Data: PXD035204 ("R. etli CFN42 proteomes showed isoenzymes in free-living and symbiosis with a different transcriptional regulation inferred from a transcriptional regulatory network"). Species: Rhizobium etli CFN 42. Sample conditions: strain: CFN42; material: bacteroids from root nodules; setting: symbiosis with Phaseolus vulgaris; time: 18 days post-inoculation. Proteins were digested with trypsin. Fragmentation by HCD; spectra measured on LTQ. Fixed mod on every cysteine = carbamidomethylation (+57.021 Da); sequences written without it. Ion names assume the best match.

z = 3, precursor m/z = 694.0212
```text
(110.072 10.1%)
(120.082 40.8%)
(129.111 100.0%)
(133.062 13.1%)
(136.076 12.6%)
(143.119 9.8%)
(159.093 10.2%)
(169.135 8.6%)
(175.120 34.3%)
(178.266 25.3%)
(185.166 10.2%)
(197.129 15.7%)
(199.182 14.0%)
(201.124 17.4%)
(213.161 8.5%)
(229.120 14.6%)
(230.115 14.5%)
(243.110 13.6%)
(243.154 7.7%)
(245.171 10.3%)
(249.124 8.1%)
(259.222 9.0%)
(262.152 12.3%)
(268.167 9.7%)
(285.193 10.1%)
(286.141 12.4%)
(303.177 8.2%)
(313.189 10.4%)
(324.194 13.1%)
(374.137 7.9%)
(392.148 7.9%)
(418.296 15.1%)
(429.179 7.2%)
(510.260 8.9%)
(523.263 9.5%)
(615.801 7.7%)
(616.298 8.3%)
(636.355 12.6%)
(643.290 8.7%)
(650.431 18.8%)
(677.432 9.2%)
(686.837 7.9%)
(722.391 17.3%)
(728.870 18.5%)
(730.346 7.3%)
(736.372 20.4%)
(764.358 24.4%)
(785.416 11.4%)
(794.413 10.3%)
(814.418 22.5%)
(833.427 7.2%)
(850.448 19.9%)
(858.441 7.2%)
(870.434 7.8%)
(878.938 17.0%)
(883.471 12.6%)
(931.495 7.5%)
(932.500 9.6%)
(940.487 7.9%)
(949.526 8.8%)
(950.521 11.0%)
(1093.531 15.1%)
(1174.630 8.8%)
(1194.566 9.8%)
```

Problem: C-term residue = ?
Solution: That is arginine (R).

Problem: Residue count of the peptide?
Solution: Residue count: 20.

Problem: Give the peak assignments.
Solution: H immonium at 110.072, F immonium at 120.082, y1 at 175.120, a2 at 197.129, internal-VEG at 286.141, b3 at 324.194, b5 at 510.260, y4 at 523.263, y11++ at 615.801, y11++ isotope at 616.298, y5 at 636.355, y13++ at 686.837, y14++ at 736.372, y16++ at 814.418, y17-NH3++ at 870.434, y17++ at 878.938, y10 at 1093.531

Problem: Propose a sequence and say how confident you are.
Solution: (-17.03)-QIVEGVVAAHGAEAEISFNR
Confidence: 0.99

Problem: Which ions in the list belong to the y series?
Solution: y1, y4, y5, y10, y11, y13, y14, y16 and y17.

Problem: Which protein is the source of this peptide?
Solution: Hyppurate hydrolase protein (hipO, Q2K3K5), residues 276 to 295.

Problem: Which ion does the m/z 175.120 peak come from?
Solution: At m/z 175.120 the ion is y1, which denotes the last residue (R), charge 1+.